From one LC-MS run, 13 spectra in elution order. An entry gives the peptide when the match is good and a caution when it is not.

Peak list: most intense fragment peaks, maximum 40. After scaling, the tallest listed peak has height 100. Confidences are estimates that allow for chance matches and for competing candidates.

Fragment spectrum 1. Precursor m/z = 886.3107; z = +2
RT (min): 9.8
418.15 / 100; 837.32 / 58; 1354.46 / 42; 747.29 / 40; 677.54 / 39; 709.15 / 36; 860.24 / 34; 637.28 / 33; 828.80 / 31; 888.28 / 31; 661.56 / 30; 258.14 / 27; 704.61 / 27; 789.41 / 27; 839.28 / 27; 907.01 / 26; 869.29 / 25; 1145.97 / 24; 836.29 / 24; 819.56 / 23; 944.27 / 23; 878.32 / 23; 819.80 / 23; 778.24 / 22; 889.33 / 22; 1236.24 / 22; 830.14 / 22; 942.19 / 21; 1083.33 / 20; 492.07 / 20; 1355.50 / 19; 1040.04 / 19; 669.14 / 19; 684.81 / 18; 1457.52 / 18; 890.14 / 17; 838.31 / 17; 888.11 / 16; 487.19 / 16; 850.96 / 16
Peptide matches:
1) DQENHY(+79.97)TDRDY(+79.97)R (prob. 85%)
Calculated mass: 1770.6036 Da
Matched intensity: 26%
Cleavages seen: 4 of 11
Explained peaks: 418.15 -> y2 | 828.80 -> y11++ | 487.19 -> b4 | 1083.33 -> b8 | 1354.46 -> b10 | 819.80 -> y11-H2O++ | 837.32 -> prec-H3PO4++

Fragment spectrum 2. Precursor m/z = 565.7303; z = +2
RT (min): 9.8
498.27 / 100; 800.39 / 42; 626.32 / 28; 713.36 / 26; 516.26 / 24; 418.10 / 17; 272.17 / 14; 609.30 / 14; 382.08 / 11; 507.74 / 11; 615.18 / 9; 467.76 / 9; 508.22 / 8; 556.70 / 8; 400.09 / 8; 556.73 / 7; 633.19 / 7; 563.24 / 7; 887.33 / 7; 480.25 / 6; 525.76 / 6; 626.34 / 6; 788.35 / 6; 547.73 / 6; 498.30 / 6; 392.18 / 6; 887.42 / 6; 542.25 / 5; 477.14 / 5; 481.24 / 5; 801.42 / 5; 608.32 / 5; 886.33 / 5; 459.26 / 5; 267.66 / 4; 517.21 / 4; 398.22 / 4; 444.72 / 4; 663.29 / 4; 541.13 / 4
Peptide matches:
1) Y(+79.97)SSSQPEPR (prob. 99%)
Calculated mass: 1129.4441 Da
Matched intensity: 64%
Cleavages seen: 6 of 8
Explained peaks: 272.17 -> y2 | 498.27 -> y4 | 626.32 -> y5 | 713.36 -> y6 | 800.39 -> y7 | 887.42 -> y8 | 418.10 -> b3 | 633.19 -> b5 | 480.25 -> y4-H2O | 481.24 -> y4-NH3 | 608.32 -> y5-H2O | 609.30 -> y5-NH3 | 392.18 -> y7-NH3++ | 400.09 -> b3-H2O | 615.18 -> b5-H2O | 556.73 -> prec-H2O++

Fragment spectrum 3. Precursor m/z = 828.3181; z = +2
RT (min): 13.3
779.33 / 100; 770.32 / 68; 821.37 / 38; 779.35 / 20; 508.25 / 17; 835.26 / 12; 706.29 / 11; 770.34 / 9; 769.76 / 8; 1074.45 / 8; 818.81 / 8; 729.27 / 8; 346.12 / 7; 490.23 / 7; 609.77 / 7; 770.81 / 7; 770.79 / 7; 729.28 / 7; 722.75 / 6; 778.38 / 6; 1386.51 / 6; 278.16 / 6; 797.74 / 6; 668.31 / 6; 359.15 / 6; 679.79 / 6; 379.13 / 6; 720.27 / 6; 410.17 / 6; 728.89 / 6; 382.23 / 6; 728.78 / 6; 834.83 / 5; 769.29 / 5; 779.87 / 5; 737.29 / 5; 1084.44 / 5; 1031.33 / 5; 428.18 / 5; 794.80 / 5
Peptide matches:
1) AEASS(+79.97)GDHPTDTEMK (prob. 65%)
2) AEAS(+79.97)SGDHPTDTEMK (prob. 25%)
Explained peaks (best match): 278.16 -> y2 | 508.25 -> y4 | 821.37 -> y7 | 359.15 -> b4 | 835.26 -> b8 | 490.23 -> y4-H2O | 428.18 -> b5-H3PO4 | 737.29 -> b8-H3PO4 | 779.33 -> prec-H3PO4++

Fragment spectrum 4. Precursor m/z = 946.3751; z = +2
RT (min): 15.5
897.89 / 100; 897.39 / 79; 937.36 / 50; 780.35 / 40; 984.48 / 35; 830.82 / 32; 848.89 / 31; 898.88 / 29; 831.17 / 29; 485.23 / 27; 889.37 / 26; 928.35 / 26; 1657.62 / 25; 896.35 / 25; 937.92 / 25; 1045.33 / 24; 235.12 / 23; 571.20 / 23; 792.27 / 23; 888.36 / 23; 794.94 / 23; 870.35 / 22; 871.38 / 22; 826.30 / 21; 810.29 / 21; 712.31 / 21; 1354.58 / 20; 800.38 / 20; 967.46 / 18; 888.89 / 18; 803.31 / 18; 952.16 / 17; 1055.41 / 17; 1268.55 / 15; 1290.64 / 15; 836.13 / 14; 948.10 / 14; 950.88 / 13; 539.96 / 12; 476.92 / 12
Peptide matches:
1) HPSHS(+79.97)TT(+79.97)PSGPGDEVAR (prob. 20%)
2) HPS(+79.97)HSTT(+79.97)PSGPGDEVAR (prob. 15%)
3) HPSHS(+79.97)T(+79.97)TPSGPGDEVAR (prob. 5%)
4) HPS(+79.97)HS(+79.97)TTPSGPGDEVAR (prob. 5%)
Explained peaks (best match): 800.38 -> y8 | 984.48 -> y10 | 1657.62 -> y15 | 235.12 -> b2 | 967.46 -> y10-NH3 | 810.29 -> b7-H3PO4 | 897.39 -> prec-H3PO4++ | 937.36 -> prec-H2O++ | 897.89 -> prec-H3PO4++ 13C

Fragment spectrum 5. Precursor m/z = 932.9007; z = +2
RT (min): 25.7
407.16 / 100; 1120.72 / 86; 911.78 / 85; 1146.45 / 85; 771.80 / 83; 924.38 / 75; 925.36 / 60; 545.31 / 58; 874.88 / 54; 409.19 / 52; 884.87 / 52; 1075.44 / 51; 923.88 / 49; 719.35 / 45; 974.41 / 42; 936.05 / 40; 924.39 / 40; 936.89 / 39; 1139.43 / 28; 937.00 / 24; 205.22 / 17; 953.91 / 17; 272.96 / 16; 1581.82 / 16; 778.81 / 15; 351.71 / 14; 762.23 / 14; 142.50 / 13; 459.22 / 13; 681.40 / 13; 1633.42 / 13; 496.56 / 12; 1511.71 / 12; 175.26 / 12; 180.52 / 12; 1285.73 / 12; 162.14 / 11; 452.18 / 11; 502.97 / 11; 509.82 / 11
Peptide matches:
1) (-17.03)-QASHAQLGDAY(+79.97)DQEIR (prob. 90%)
Calculated mass: 1863.7789 Da
Matched intensity: 29%
Cleavages seen: 4 of 15
Explained peaks: 545.31 -> y4 | 974.41 -> y7 | 1146.45 -> y9 | 407.16 -> b4 | 719.35 -> b7 | 924.38 -> prec-NH3++

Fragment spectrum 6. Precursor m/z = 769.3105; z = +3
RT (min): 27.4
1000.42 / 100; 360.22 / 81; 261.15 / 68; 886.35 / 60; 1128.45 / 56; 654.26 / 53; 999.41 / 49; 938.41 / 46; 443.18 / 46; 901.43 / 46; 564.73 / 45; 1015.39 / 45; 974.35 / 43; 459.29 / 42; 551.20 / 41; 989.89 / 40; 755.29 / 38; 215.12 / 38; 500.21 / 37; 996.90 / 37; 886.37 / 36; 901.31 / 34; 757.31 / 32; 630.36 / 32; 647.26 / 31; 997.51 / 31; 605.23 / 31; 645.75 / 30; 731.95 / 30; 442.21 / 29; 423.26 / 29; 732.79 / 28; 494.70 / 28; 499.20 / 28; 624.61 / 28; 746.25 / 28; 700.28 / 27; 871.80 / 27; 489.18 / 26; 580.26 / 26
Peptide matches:
1) WQPDTEEEYEDSS(+79.97)GNVVNK (prob. 75%)
2) WQPDTEEEYEDS(+79.97)SGNVVNK (prob. 20%)
Explained peaks (best match): 261.15 -> y2 | 360.22 -> y3 | 459.29 -> y4 | 630.36 -> y6 | 999.41 -> y9 | 500.21 -> y9++ | 1128.45 -> y10 | 564.73 -> y10++ | 757.31 -> b6 | 886.37 -> b7 | 1015.39 -> b8 | 901.43 -> y9-H3PO4 | 443.18 -> internal PDTE | 489.18 -> internal TEEE | 551.20 -> internal EEEY

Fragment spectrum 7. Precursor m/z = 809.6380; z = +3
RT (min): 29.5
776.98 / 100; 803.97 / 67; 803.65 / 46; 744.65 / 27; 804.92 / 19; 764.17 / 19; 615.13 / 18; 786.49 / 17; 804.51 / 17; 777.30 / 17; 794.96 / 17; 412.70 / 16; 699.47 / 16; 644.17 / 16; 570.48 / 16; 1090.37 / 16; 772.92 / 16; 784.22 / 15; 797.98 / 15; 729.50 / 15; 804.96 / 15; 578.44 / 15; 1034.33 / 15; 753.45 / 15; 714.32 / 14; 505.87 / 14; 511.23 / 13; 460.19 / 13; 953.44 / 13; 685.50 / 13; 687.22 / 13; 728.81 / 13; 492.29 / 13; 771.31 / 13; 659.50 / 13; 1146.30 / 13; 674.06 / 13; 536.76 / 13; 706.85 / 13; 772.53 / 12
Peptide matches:
1) EDDRS(+79.97)QHS(+79.97)SGNGNDFEMITK (prob. 20%)
2) EDDRS(+79.97)QHSS(+79.97)GNGNDFEMITK (prob. 20%)
3) EDDRSQHS(+79.97)S(+79.97)GNGNDFEMITK (prob. 15%)
Explained peaks (best match): 492.29 -> y4 | 687.22 -> b11++ | 1090.37 -> b18++ | 776.98 -> prec-H3PO4+++ | 803.65 -> prec-H2O+++ | 803.97 -> prec-NH3+++

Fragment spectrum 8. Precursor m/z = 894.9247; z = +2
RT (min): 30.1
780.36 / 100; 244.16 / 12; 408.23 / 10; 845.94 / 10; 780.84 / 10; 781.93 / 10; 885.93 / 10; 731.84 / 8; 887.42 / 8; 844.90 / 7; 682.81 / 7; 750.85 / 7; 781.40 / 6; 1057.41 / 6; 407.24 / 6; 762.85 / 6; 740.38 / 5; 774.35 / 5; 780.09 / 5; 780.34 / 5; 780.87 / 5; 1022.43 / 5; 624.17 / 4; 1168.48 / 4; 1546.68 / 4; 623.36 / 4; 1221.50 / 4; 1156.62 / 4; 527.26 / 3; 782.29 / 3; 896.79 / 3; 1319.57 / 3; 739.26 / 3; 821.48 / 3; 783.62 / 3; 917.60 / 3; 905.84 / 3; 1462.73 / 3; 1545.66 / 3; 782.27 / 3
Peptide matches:
1) TKPPEGY(+79.97)DTVTLYPK (prob. 90%)
Calculated mass: 1787.8383 Da
Matched intensity: 52%
Cleavages seen: 6 of 14
Explained peaks: 244.16 -> y2 | 407.24 -> y3 | 821.48 -> y7 | 731.84 -> y12++ | 780.36 -> y13++ | 1168.48 -> b10 | 1545.66 -> b13 | 682.81 -> b12-H2O++ | 845.94 -> prec-H3PO4++ | 885.93 -> prec-H2O++

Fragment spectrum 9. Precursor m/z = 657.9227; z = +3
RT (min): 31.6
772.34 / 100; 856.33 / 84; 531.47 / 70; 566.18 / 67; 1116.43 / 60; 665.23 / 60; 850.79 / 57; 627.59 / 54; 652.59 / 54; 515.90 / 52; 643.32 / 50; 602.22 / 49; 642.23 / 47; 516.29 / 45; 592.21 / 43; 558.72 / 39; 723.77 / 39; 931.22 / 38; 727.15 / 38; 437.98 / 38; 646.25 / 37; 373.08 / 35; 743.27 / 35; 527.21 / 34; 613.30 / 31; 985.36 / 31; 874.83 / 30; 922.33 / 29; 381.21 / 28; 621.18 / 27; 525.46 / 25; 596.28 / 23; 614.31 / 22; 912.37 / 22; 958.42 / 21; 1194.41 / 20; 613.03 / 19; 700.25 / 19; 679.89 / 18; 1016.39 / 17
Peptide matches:
1) VRENNY(+79.97)TY(+79.97)EFDFSK (prob. 90%)
Calculated mass: 1970.7489 Da
Matched intensity: 32%
Cleavages seen: 5 of 13
Explained peaks: 381.21 -> y3 | 643.32 -> y5 | 772.34 -> y6 | 1116.43 -> y8 | 558.72 -> y8++ | 613.30 -> b5 | 856.33 -> b6 | 665.23 -> b9++ | 596.28 -> b5-NH3 | 592.21 -> b8-NH3++

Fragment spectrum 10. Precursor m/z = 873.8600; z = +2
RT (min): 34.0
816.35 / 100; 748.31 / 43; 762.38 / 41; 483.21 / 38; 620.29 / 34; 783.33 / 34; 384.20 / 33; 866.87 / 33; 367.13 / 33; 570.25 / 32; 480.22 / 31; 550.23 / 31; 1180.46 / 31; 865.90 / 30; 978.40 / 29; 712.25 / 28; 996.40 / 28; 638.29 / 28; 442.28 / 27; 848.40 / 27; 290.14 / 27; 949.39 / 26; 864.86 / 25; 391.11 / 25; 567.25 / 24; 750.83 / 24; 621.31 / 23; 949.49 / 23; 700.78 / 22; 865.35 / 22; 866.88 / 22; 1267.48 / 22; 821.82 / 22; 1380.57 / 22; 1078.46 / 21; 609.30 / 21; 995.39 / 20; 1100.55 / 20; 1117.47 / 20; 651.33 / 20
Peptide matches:
1) DHNLSANLFY(+79.97)SDDR (prob. 95%)
Calculated mass: 1745.7046 Da
Matched intensity: 41%
Cleavages seen: 7 of 13
Explained peaks: 290.14 -> y2 | 995.39 -> y7 | 1180.46 -> y9 | 1267.48 -> y10 | 1380.57 -> y11 | 816.35 -> y13++ | 367.13 -> b3 | 480.22 -> b4 | 567.25 -> b5 | 638.29 -> b6 | 550.23 -> b5-NH3 | 620.29 -> b6-H2O | 848.40 -> b8-NH3 | 864.86 -> prec-H2O++ | 865.35 -> prec-NH3++

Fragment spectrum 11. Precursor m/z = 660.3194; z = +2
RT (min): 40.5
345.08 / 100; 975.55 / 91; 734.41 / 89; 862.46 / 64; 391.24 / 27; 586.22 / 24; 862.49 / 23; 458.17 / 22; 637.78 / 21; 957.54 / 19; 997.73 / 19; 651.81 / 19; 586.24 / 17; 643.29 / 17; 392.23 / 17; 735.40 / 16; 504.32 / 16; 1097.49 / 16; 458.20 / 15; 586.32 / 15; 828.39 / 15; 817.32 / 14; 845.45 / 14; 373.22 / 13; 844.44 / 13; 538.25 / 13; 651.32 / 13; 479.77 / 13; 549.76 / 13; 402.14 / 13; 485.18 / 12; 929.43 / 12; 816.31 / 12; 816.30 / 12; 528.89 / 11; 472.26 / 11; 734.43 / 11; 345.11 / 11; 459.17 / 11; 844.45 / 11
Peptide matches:
1) TY(+79.97)IQTELPFK (prob. 99%)
Calculated mass: 1318.6210 Da
Matched intensity: 61%
Cleavages seen: 5 of 9
Explained peaks: 391.24 -> y3 | 504.32 -> y4 | 734.41 -> y6 | 862.46 -> y7 | 975.55 -> y8 | 345.08 -> b2 | 458.17 -> b3 | 586.22 -> b4 | 816.31 -> b6 | 373.22 -> y3-H2O | 844.45 -> y7-H2O | 845.45 -> y7-NH3 | 957.54 -> y8-H2O | 651.32 -> prec-H2O++ | 651.81 -> prec-NH3++ | 485.18 -> internal Y(+79.97)IQ

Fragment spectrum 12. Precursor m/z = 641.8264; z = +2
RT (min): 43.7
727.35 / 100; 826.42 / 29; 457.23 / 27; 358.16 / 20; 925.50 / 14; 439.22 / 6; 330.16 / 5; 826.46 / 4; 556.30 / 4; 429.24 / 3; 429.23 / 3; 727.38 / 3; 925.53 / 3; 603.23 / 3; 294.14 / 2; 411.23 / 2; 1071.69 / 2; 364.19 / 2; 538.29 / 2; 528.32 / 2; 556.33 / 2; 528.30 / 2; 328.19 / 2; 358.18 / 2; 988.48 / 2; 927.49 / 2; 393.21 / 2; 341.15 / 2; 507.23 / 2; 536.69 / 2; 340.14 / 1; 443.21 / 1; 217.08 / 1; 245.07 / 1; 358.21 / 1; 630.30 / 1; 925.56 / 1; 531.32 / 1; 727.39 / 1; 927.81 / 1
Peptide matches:
1) EDIVVPVY(+79.97)LR (prob. 99%)
Calculated mass: 1281.6370 Da
Matched intensity: 81%
Cleavages seen: 5 of 9
Explained peaks: 630.30 -> y4 | 727.35 -> y5 | 826.42 -> y6 | 925.50 -> y7 | 245.07 -> b2 | 358.16 -> b3 | 457.23 -> b4 | 556.30 -> b5 | 340.14 -> b3-H2O | 439.22 -> b4-H2O | 538.29 -> b5-H2O | 217.08 -> a2 | 330.16 -> a3 | 528.30 -> a5 | 328.19 -> internal DIV

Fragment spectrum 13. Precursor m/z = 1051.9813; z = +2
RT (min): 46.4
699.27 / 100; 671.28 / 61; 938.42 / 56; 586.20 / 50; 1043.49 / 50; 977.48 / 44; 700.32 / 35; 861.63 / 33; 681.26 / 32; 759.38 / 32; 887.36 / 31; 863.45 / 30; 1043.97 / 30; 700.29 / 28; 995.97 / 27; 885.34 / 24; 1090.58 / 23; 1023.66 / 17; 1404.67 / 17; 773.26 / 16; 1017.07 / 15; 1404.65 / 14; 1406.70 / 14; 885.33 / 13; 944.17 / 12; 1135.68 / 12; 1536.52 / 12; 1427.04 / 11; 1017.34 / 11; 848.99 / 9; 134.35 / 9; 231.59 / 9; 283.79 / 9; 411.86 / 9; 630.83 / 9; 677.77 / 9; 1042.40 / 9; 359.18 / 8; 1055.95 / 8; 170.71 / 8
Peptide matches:
1) NLY(+79.97)DIGEQLDSEDLASLK (prob. 90%)
Calculated mass: 2101.9457 Da
Matched intensity: 46%
Cleavages seen: 6 of 17
Explained peaks: 977.48 -> y9 | 1090.58 -> y10 | 1404.67 -> y13 | 759.38 -> y14++ | 938.42 -> y16++ | 586.20 -> b4 | 699.27 -> b5 | 885.34 -> b7 | 681.26 -> b5-H2O | 671.28 -> a5

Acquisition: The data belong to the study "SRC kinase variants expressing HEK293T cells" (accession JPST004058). Sampled organism(s): Homo sapiens. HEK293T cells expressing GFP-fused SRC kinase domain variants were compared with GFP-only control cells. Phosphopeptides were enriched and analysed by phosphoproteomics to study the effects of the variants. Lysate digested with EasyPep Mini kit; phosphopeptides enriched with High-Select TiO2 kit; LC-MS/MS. Cleaved with trypsin.